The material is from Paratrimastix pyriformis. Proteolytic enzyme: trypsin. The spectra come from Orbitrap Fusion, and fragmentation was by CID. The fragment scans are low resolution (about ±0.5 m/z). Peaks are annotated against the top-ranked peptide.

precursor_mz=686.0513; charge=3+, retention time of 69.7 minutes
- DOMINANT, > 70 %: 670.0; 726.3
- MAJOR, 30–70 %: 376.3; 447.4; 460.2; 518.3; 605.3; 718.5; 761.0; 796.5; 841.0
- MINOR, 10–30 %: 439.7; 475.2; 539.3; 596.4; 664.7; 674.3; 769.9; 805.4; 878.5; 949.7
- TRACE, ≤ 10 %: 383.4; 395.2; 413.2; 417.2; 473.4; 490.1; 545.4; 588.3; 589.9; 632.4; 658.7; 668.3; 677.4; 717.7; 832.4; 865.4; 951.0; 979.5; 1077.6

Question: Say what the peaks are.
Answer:
376.3,y1+ +K[TMT6plex]
447.4,y2+ +A
518.3,y3+ +A
605.3,y4+ +S
718.5,y5+ +L
865.4,y6+ +M[Oxidation]
979.5,y7+ +N
490.1,y7++
589.9,y9++ +AQ
383.4,b5++
878.5,b6+ +I
439.7,b6++
949.7,b7+ +A
475.2,b7++
1077.6,b8+ +Q
539.3,b8++
596.4,b9++ +N
670.0,b10++ +M[Oxidation]
726.3,b11++ +L
769.9,b12++ +S
805.4,b13++ +A
841.0,b14++ +A
545.4,y8-H2O++
796.5,b13-H2O++

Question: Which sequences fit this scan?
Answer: [TMT6plex]-GHLNNIAQNM[Oxidation]LSAAK[TMT6plex]
Confidence in the match: very high

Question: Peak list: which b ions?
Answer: b5, b6, b7, b8, b9, b10, b11, b12, b13 and b14.

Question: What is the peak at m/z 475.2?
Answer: m/z 475.2 is due to b7++, that is, the first 7 residues (GHLNNIA), charge 2+.

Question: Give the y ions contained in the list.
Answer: y1, y2, y3, y4, y5, y6, y7 and y9.

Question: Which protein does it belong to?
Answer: Aconitate hydratase, mitochondrial (PAPYR_5378, A0ABQ8UQ67), residues 592 to 606; the same sequence is also encoded elsewhere (other genes: 1).